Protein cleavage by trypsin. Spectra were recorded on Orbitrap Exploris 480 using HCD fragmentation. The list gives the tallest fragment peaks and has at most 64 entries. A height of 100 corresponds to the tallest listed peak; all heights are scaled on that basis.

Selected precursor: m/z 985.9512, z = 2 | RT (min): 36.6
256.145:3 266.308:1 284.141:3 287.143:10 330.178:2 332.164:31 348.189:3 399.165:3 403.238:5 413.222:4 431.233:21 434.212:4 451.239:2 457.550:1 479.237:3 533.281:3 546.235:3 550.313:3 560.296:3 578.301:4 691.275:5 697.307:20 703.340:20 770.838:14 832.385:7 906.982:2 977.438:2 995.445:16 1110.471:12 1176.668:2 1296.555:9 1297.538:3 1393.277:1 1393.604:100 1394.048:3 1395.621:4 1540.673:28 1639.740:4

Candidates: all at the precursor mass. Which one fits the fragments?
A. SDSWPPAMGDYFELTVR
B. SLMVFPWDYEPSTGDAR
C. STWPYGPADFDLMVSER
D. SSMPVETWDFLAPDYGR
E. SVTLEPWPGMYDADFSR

It's B: SLMVFPWDYEPSTGDAR. Ion matches (b and y): 0 for A, 13 for B, 0 for C, 0 for D and 0 for E.

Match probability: 0.99
Peaks accounted for:
y12 1393.604
b3 332.164
y13 1540.673
b4 431.233
y7 703.340
y12++ 697.307
y9 995.445
y13++ 770.838
y10 1110.471
y11 1296.555
y8 832.385
a4 403.238
internal PWDYE 691.275
b4-H2O 413.222
b5 578.301
y14 1639.740
internal PWD 399.165
internal PW 284.141
internal PW-CO 256.145
b5-H2O 560.296
internal FPWD 546.235
prec-NH3++ 977.438